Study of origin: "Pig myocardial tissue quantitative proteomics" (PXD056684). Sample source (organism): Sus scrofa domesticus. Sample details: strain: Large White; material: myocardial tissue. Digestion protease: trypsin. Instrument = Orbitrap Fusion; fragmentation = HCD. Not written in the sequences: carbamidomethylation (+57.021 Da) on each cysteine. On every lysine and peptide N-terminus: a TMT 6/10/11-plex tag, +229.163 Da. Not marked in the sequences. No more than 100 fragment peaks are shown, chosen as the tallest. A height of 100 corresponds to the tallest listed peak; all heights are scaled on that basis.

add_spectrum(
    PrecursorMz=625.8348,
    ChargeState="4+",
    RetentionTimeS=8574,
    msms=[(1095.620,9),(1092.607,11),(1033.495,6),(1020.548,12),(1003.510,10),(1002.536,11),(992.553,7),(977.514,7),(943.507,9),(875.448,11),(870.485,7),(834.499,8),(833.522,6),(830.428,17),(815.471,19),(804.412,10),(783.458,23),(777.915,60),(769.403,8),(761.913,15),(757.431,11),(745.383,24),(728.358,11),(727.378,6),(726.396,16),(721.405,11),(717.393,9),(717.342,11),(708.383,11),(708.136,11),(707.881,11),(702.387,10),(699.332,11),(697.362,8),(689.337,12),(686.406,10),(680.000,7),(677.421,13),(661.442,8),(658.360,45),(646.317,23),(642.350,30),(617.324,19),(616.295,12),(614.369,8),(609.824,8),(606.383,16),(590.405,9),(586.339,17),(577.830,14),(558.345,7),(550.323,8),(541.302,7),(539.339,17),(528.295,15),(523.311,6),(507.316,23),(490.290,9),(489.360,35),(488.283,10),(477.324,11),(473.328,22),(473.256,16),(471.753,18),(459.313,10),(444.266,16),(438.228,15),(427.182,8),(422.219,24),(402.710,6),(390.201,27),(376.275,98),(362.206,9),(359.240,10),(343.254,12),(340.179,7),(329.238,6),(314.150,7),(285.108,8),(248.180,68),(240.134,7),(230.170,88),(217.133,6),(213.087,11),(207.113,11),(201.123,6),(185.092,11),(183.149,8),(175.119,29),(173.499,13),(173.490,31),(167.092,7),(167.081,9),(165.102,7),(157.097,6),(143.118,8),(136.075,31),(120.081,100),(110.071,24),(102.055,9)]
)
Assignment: IM[+15.9949]AENAAGISAPSATSPFYK (firm)
Modified residues: oxidation on M2
Chemical formula: C106[13C]8H180N24[15N]2O34S
Mass error: +0.6 ppm
Bond coverage: 11 of 19
Neutral mass: 2499.310 Da
Fragment assignments: 376.28 (y1) | 539.34 (y2) | 686.41 (y3) | 783.46 (y4) | 870.49 (y5) | 777.92 (y13 2+) | 343.25 (b1) | 490.29 (b2) | 804.41 (b5) | 875.45 (b6) | 1003.51 (b8) | 769.40 (y13-NH3 2+) | 102.06 (imm. E) | 120.08 (imm. F) | 136.08 (imm. Y) | 230.17 (cleaved tag)